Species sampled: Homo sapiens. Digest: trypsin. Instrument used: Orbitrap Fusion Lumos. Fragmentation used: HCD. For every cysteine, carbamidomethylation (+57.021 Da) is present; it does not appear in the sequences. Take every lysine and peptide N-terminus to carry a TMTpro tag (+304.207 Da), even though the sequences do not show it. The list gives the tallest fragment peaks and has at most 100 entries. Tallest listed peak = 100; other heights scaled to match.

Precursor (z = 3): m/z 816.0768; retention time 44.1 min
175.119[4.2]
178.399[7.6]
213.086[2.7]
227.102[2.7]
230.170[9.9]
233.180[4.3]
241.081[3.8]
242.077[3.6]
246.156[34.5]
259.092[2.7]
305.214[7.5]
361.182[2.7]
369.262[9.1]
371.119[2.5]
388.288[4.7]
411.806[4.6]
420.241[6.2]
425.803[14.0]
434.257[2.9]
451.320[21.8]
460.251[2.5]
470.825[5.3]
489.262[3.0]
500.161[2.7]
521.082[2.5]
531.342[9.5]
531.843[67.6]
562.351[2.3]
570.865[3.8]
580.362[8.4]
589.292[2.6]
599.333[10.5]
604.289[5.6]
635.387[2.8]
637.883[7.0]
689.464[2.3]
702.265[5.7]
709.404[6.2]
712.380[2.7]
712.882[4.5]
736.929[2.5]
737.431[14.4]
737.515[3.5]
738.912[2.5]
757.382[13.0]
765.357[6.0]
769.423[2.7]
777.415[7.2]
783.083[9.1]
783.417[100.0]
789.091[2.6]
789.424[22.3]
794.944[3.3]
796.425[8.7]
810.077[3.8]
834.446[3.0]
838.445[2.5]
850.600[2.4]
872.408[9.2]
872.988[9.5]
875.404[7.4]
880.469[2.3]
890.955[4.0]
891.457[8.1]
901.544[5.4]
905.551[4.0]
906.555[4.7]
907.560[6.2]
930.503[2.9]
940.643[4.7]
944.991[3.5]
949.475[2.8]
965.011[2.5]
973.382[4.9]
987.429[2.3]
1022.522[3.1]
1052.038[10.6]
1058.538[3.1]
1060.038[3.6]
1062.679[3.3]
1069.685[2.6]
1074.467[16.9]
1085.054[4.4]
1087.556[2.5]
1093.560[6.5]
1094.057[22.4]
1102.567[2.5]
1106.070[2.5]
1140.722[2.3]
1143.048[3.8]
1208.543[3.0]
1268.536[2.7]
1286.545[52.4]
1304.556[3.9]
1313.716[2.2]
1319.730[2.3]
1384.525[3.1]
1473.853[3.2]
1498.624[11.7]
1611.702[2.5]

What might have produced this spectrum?
1. DS[+79.9663]DGVDGFEAEGKK	0.90

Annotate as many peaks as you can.
precursor-H3PO4^3 783.417; y1 451.320; y8^2 737.431; y11^2 872.988; intact tag 305.214; b6-H3PO4 875.404; b1 420.241; b3 702.265; b3-H3PO4 604.289; y3^2 470.825; b6 973.382; y3 940.643; y5^2 570.865; precursor-H2O^3 810.077; y9^2 794.944; y8 1473.853; b2-H3PO4 489.262; b9-H3PO4 1208.543; y12^2 930.503; b13-H3PO4^2 949.475; y6^2 635.387; y4 1069.685; y13-H3PO4^2 965.011; y5-NH3^2 562.351; y5 1140.722
Apparently also in the isolation window: KIPDPDSDDVS[+79.9663]EVDAR (3+, m/z 816.07): y1 175.119; y2 246.156; y3 361.182; y4 460.251; y5 589.292; b2 850.600; b4 1062.679; y12 1384.525